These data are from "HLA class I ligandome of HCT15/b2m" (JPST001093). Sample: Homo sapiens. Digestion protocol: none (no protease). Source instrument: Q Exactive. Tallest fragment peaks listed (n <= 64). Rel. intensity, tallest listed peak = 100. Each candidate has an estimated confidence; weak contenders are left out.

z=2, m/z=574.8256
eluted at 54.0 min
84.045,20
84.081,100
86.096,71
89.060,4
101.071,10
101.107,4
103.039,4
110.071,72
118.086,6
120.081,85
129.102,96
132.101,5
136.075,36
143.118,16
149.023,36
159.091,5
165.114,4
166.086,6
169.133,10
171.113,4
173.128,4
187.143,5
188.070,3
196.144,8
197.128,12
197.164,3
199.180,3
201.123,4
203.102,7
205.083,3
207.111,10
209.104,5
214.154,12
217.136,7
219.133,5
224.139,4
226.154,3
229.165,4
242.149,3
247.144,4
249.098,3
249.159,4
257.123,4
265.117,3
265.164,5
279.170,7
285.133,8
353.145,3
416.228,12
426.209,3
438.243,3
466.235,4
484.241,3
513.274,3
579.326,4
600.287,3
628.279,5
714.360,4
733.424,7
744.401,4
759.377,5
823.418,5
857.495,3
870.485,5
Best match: KYLSGIAHFL
Confidence: 98%
Elemental formula: C56H85N13O13
Mass error: -2.0 ppm
Intensity explained: 51%
Bonds covered: 5 of 9
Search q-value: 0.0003
Protein match: Mitochondrial-processing peptidase subunit alpha (PMPCA, Q10713)
Location: 103-112
Precursor neutral mass: 1147.637 Da
Fragment annotation: 84.08 = Imm-K-NH3; 120.08 = Imm-F; 110.07 = Imm-H; 86.10 = Imm-L/I; 136.08 = Imm-Y; 416.23 = y3; 279.17 = y2; 733.42 = b7; 870.49 = b8; 132.10 = y1; 101.11 = a1; 744.40 = y7; 242.15 = int. GIA; 857.50 = y8